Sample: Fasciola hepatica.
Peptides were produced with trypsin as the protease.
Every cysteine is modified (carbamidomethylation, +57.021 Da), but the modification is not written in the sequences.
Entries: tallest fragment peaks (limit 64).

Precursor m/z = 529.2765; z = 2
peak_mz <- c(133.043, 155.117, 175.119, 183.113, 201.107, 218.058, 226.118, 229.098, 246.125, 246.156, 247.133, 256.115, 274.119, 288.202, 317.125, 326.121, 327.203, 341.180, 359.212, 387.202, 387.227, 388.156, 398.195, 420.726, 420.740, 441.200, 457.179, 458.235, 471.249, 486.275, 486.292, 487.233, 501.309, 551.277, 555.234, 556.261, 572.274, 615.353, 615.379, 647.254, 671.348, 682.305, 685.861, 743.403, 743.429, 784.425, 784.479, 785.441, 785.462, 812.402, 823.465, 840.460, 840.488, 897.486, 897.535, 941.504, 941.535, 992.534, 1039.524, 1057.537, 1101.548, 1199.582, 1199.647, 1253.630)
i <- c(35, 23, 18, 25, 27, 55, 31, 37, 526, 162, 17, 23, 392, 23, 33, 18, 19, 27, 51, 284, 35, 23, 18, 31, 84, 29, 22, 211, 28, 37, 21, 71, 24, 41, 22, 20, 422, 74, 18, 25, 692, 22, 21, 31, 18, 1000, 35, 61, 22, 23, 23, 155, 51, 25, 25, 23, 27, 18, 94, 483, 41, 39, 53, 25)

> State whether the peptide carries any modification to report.
No, none to report.

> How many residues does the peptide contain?
The peptide has 9 residues.

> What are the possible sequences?
CLIVNPDAR
Est. probability: 99%

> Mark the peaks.
133.043 is a1, 175.119 is y1, 246.125 is a2, 246.156 is y2, 256.115 is b2-H2O, 274.119 is b2, 327.203 is internal IVN, 359.212 is a3, 387.202 is b3, 458.235 is y4, 486.275 is b4, 572.274 is y5, 671.348 is y6, 784.425 is y7, 812.402 is b7, 1057.537 is p

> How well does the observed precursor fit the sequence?
Calculated m/z: 529.2766; error: -0.2 ppm.

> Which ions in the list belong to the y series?
y1, y2, y4, y5, y6 and y7.

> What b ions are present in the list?
b2, b3, b4 and b7.